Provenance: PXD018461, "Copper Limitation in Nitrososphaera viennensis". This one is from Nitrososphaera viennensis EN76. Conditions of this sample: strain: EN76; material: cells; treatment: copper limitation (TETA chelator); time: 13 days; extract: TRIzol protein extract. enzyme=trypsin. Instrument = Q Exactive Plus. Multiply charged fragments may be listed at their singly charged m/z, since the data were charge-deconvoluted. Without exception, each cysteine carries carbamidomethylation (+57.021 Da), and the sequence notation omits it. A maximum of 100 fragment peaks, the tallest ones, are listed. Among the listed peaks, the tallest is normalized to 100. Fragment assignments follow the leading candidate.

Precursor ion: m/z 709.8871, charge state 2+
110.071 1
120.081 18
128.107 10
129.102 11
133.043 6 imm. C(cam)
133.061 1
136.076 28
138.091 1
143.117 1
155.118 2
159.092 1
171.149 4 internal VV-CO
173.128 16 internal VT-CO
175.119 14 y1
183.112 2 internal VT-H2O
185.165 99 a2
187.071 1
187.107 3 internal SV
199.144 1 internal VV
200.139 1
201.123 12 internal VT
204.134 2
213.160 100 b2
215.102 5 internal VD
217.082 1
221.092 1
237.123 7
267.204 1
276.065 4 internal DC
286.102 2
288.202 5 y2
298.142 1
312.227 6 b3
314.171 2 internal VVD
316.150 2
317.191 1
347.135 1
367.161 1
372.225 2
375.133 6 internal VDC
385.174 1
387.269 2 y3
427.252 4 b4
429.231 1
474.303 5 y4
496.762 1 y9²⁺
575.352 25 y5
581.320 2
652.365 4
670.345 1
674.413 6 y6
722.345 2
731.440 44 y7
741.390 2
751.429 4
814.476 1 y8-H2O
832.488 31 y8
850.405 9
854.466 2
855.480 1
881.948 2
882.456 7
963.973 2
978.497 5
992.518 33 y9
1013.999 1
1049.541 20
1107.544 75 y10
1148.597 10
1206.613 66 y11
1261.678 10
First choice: LVVDCTGVTSVLR, 0.99
Modified residues: only the fixed ones | Formula: C60H107N17O20S | Monoisotopic mass: 1417.7599 Da | Share of listed intensity explained: 76% | Bonds covered: 11 of 12 | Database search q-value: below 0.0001 | Species: Nitrososphaera viennensis | Observed mass: 1417.760 Da | Order not shown by the fragments: L1-V2